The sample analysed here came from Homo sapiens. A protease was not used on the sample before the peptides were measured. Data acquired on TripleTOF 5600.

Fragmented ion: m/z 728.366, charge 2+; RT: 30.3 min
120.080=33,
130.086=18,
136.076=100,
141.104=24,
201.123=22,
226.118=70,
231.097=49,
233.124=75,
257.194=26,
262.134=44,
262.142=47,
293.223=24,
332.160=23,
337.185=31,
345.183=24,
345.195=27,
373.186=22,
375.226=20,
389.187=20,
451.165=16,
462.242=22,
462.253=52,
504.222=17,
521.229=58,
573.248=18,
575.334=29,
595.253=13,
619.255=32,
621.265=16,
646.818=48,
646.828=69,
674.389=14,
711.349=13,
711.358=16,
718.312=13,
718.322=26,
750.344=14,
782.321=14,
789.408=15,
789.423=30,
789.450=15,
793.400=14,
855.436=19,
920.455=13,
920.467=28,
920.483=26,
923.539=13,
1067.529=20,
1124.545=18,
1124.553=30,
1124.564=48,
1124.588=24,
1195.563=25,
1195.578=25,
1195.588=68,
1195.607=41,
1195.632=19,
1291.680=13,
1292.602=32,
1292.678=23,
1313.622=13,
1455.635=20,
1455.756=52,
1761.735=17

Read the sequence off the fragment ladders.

Precursor at m/z 728.366 and 2+, hence neutral mass 1454.717 Da.

y-ion series, C-terminus onward, starting at 19.018 (water plus a proton):
y2 262.142: +243.124 = tentatively D + K, or R + S, order unknown
y3 375.226: +113.084 = L/I
y4 462.253: +87.027 = S
y5 575.334: +113.081 = L/I
y7 789.423: +214.089 = tentatively D + V, order unknown
y8 920.483: +131.060 = M
y10 1124.564: +204.081 = tentatively F + G, order unknown
y11 1195.607: +71.043 = A
y12 1292.678: +97.071 = P
The whole peptide (MH+) lies 163.05 above the last y ion, matching Y

b ions read from the N-terminal end; the starting point is a proton (1.007):
b? 332.160: +331.153 = a gap of unknown composition
b? 389.187: +57.027 = G
b? 782.321: +393.134 = a gap of unknown composition

Between the cleavages of b 389.187 and y 920.483, by the precursor mass: 147.06 = F
Between the cleavages of b 782.321 and y 789.423, by the precursor mass: 115.01 = D
Between the cleavages of b 782.321 and y 575.334, by the precursor mass: 99.08 = V

That gives YPAGFMDVLSL[243.124 Da]; these steps do not settle the rest. Mass does not tell L from I, so L stands for either.

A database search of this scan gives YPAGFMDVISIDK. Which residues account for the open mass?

The gap of 243.124 is DK, calculated 243.122.
Its calculated mass is 1454.712 Da, and the precursor gives 1454.717.

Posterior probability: 99%
Assignments: 136.08 immonium Y | 233.12 a2 | 226.12 int PAG | 646.83 y12(2+) | 462.25 y4 | 1124.56 y10 | 262.14 y2 | 1195.61 y11 | 120.08 immonium F | 619.26 int PAGFMD | 789.42 y7 | 575.33 y5 | 920.48 y8 | 332.16 b3 | 1292.68 y12 | 373.19 int PAGF | 375.23 y3 | 389.19 b4 | 1067.53 y9 | 130.09 y1-NH3 | 451.17 int GFMD | 782.32 b7